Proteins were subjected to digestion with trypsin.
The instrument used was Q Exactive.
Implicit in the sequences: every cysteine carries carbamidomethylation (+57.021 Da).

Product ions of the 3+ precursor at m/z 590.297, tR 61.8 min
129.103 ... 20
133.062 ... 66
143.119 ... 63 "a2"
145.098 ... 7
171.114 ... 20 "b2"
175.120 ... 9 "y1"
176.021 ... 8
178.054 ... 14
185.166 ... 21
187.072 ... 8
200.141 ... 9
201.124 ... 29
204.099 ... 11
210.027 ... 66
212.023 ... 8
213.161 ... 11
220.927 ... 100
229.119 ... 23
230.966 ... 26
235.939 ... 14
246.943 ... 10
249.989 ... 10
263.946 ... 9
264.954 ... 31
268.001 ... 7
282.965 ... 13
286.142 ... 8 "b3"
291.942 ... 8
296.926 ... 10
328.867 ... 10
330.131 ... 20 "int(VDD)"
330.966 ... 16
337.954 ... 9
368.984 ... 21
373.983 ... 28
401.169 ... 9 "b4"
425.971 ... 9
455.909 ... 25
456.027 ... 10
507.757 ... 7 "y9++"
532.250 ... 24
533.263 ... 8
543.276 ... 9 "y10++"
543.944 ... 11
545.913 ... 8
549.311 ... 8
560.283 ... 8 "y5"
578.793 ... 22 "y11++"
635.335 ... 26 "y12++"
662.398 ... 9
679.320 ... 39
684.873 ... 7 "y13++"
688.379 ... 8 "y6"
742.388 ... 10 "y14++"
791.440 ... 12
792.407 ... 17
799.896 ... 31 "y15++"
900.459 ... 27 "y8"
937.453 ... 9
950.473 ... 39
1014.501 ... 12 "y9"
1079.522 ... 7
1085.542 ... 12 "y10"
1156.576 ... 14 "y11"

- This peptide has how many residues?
  17 amino acid residues.

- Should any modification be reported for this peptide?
  No.

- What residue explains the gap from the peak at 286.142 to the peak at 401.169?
  gap=115.027; residue=aspartate (D); residue mass=115.027

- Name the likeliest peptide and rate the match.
  AVDDVIAANPDKADQAR, 0.99

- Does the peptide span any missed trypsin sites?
  Yes; the enzyme missed 1, after K12.